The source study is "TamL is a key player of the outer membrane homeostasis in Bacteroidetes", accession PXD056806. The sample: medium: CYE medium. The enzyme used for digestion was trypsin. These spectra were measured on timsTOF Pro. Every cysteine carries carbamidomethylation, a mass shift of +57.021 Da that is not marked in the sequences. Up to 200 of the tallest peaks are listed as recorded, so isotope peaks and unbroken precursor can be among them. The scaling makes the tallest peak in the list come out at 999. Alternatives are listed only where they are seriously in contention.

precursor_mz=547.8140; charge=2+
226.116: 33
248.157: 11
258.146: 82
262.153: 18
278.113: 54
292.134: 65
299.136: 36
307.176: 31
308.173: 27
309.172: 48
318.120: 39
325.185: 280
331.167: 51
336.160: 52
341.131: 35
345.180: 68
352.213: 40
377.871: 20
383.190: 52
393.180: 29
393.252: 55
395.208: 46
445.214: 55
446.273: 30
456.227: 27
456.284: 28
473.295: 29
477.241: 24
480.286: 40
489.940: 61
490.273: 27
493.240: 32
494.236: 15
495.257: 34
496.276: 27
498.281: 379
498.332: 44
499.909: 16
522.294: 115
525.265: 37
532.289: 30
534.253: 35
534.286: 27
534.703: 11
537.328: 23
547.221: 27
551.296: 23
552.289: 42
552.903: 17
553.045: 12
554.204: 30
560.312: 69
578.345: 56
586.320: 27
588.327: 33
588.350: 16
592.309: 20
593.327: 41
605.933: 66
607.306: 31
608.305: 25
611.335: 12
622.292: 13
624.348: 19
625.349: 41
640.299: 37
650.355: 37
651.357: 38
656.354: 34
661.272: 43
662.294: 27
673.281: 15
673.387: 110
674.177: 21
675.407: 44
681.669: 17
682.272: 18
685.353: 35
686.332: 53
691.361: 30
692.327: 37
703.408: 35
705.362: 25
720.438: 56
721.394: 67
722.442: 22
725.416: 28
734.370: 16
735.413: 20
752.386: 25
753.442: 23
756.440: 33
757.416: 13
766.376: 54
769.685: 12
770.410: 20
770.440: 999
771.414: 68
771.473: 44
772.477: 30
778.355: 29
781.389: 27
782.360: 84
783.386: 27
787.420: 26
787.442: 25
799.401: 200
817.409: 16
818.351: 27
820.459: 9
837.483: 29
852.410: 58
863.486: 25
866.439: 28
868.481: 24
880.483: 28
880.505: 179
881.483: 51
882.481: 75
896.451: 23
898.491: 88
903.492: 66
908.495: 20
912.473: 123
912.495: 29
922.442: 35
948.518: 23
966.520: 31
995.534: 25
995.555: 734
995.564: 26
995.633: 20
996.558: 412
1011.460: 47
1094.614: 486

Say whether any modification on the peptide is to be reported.
Negative.

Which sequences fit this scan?
VPQPLDGLQK - almost certain, 99%

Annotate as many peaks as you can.
560.312 y5; 673.387 y6; 770.440 y7; 898.491 y8; 995.555 y9; 498.281 y9++; 325.185 b3; 650.355 b6; 820.459 b8; 948.518 b9; 258.146 y2-NH3; 656.354 y6-NH3; 880.483 y8-H2O; 881.483 y8-NH3; 307.176 b3-H2O; 1094.614 prec; 226.116 int(PQ); 383.190 int(PLDG); 496.276 int(PLDGL); 608.305 int(PQPLDG); 996.558 y9 isotope